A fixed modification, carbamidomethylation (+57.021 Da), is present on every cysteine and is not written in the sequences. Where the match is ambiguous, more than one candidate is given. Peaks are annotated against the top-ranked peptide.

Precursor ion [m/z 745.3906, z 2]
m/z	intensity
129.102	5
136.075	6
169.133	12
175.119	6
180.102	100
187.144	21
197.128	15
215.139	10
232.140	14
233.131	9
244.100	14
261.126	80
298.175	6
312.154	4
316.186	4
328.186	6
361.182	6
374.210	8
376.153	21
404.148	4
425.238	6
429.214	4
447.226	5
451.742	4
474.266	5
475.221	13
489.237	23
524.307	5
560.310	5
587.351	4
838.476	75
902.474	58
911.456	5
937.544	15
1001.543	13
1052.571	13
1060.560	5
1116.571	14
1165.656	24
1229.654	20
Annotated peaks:
ion	m/z
y1	175.12
y2	232.14
y3	361.18
y4	474.27
y5	587.35
y8	902.47
y8++	451.74
y9	1001.54
y10	1116.57
y11	1229.65
b2	261.13
b3	374.21
b4	489.24
y8-CH4SO	838.48
y9-CH4SO	937.54
y10-CH4SO	1052.57
y11-CH4SO	1165.66
b2-CH4SO	197.13
b4-CH4SO	425.24
b5-CH4SO	524.31
a2	233.13
int. DVP	312.15
int. LDV	328.19
int. M(ox)LD	376.15
int. PAM(ox)I	429.21
int. M(ox)LDV	475.22
Sequence: IM(ox)LDVPAM(ox)IIEGR (secure)
Precursor mass error: -0.9 ppm | Share of listed intensity explained: 70% | Cleavages seen: 9 of 12 | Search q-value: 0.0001 | Observed mass: 1488.767 Da | Order taken from the database: I1-M2, P6-M8

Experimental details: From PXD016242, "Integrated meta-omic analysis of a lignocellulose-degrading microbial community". The sample: organism: SEM1b microbial consortium (Ruminiclostridium thermocellum, Coprothermobacter proteolyticus, Methanothermobacter thermautotrophicus and others); material: cells from culture; medium: spruce cellulose medium; time: 18 h. Cleavage enzyme: trypsin. The peptide ions were fragmented by HCD; the mass spectrometer was Q Exactive.